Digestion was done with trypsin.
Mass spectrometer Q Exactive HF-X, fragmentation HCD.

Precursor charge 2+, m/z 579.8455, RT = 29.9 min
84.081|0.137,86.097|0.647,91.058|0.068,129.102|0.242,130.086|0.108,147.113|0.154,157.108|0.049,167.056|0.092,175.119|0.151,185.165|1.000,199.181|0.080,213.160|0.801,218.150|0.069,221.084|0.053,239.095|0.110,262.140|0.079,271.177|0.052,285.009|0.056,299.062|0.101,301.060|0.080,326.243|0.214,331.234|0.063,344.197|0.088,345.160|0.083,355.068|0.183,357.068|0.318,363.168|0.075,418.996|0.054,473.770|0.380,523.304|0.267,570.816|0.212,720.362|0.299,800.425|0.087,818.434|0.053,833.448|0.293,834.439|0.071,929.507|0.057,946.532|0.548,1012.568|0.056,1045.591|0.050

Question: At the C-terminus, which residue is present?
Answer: K = lysine.

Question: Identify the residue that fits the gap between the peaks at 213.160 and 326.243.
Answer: A residue mass of 113.084, that of leucine or isoleucine (L/I), matches the observed gap of 113.083.

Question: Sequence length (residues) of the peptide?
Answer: The peptide has 10 residues.

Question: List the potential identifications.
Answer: IVLISRSQDK, 99%

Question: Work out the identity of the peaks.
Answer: y1 +K (147.11), y2 +D (262.14), y6 (720.36), y7 +I (833.45), y8 +L (946.53), y8^2+ (473.77), y9 +V (1045.59), y9^2+ (523.30), b2 +IV (213.16), b3 +L (326.24), y1-H2O (129.10), y1-NH3 (130.09), y8-NH3 (929.51), a2 (185.17), K-NH3 immonium (84.08), L/I immonium (86.10)